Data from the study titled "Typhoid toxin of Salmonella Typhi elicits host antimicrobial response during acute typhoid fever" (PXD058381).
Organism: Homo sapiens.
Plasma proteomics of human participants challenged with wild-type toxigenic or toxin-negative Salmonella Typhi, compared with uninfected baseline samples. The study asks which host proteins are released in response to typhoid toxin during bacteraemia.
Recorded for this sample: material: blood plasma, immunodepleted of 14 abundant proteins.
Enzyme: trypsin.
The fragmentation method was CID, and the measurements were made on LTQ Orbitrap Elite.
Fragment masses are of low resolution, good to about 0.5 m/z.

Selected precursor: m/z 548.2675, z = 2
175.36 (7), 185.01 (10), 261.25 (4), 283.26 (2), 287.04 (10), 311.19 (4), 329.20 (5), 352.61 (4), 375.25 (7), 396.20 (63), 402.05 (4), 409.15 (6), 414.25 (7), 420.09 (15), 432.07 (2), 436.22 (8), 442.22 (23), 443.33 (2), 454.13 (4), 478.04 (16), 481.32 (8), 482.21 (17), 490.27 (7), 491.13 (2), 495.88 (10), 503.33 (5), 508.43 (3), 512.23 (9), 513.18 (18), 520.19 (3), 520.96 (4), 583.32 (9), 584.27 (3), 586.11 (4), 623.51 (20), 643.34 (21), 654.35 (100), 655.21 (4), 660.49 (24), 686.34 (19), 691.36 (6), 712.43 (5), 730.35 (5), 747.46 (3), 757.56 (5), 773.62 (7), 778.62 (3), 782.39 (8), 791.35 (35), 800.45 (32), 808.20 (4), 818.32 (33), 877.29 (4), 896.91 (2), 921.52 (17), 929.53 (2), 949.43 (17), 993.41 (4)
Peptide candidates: {"[Formyl]-LYHAFSAMK": 0.85}
PTMs: formylation on the N-terminus
Chemical formula: C51H74N12O13S
Monoisotopic mass: 1094.5219 Da
Error: -1.3 ppm
Bond coverage: 8 of 8
Neutral mass: 1094.520 Da
Order taken from the database: none
Ions assigned:
- y4, 436.22
- y5, 583.32
- y6, 654.35
- y7, 791.35
- y7(2+), 396.20
- y8(2+), 478.04
- b3, 442.22
- b4, 513.18
- b5, 660.49
- b6, 747.46
- b7, 818.32
- b8, 949.43
- b2-H2O, 287.04
- b5-NH3, 643.34
- b7-H2O, 800.45
- a3, 414.25
- b3 13C, 443.33
- y5 13C, 584.27
- y6 13C, 655.21